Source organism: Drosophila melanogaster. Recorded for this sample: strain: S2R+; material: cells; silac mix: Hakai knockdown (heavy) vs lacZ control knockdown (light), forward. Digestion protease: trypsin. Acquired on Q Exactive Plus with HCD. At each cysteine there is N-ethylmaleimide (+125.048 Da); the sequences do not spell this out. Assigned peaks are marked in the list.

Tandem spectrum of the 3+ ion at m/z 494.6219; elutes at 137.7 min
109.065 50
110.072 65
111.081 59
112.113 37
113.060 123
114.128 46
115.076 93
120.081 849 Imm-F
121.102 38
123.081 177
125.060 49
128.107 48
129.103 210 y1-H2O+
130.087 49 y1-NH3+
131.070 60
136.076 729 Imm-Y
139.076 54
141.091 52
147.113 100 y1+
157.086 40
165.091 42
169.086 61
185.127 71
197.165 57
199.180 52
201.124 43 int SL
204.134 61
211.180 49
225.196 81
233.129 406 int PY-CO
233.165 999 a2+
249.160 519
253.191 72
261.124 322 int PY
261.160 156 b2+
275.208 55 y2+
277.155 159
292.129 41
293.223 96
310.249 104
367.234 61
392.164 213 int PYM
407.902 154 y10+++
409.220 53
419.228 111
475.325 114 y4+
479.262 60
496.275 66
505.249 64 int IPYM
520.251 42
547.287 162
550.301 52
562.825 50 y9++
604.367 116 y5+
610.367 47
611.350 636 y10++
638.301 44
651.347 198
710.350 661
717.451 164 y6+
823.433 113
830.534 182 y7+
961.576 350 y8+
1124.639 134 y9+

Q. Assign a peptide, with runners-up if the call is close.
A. FIPYMILESLKK
How sure: confident, 99%